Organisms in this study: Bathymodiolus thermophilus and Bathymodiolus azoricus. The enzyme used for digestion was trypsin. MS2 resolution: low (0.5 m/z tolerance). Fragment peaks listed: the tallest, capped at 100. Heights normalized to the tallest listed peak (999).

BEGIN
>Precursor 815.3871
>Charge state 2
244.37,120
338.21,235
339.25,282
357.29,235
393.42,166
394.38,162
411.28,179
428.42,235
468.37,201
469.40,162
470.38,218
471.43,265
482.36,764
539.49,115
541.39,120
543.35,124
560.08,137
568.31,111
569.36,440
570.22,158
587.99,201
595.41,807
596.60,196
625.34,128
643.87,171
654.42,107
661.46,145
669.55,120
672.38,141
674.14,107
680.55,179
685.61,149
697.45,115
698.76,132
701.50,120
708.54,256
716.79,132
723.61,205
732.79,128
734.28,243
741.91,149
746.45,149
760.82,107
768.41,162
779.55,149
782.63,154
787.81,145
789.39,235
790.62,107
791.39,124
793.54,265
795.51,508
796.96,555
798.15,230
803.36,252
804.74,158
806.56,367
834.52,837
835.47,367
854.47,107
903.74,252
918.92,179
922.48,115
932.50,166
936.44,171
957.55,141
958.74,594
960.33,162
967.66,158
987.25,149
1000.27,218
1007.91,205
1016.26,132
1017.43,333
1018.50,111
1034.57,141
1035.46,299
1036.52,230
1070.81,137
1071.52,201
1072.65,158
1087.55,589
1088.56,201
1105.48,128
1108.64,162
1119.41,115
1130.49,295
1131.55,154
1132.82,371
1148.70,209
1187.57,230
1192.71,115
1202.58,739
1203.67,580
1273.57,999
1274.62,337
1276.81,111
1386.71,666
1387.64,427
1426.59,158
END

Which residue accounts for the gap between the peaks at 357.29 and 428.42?
Taking the difference yields 71.13, in agreement with alanine (A), residue mass 71.04.

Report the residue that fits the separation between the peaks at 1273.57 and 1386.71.
The spacing of 113.14 matches leucine or isoleucine (L/I), whose residue mass is 113.08.

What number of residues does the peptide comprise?
A total of 14 residues.

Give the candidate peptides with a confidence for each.
NELADEYSIIYDGK, very high

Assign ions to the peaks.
{"1273.57": "y11", "595.41": "y5", "482.36": "y4", "1202.58": "y10", "1386.71": "y12", "958.74": "y8", "1087.55": "y9", "1203.67": "y10 isotope", "795.51": "y7", "1387.64": "y12 isotope", "806.56": "precursor-H2O++", "1274.62": "y11 isotope", "1017.43": "b9-H2O", "1035.46": "b9", "339.25": "b3-H2O", "708.54": "y6", "357.29": "b3", "428.42": "b4", "1036.52": "b9 isotope", "1148.70": "b10", "1088.56": "y9 isotope", "596.60": "y5 isotope", "411.28": "b4-NH3", "1426.59": "b12", "672.38": "b6", "543.35": "b5", "922.48": "b8", "654.42": "b6-H2O"}

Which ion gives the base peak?
The ion at m/z 1273.57 is y11, corresponding to the last 11 residues (ADEYSIIYDGK), charge 1+.

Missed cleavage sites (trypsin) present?
No, none.

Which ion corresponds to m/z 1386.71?
m/z 1386.71 is due to y12, that is, the last 12 residues (LADEYSIIYDGK), charge 1+.

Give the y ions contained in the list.
y4, y5, y6, y7, y8, y9, y10, y11 and y12.